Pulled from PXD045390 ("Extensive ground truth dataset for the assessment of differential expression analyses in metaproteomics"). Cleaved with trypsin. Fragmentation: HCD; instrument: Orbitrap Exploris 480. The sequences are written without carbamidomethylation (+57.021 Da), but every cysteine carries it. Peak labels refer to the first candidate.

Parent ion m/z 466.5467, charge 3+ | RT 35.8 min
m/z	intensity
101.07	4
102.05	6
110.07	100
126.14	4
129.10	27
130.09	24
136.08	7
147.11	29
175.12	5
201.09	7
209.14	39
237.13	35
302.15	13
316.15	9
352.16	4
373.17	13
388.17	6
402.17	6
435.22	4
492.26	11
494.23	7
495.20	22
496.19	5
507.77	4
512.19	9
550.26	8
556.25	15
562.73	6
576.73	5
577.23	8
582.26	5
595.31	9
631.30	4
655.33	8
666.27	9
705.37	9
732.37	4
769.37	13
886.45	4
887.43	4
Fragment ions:
y1: 147.11
y5: 595.31
y6: 732.37
y8: 886.45
b2: 237.13
b3: 352.16
b4: 512.19
b6: 666.27
b7 2+: 402.17
b9 2+: 495.20
b10 2+: 576.73
y1-H2O: 129.10
y1-NH3: 130.09
a2: 209.14
imm H: 110.07
imm Y: 136.08
Best candidate: HVDCPGHADYVK [confident, 99%]
Modifications: only the fixed ones
Monoisotopic mass: 1396.6194 Da
Precursor error: -0.8 ppm
Intensity explained: 65%
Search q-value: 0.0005
Peptide ends: one end was not made by the enzyme
Residues whose order the peaks leave open: H1-V2, P5-G6, A8-D9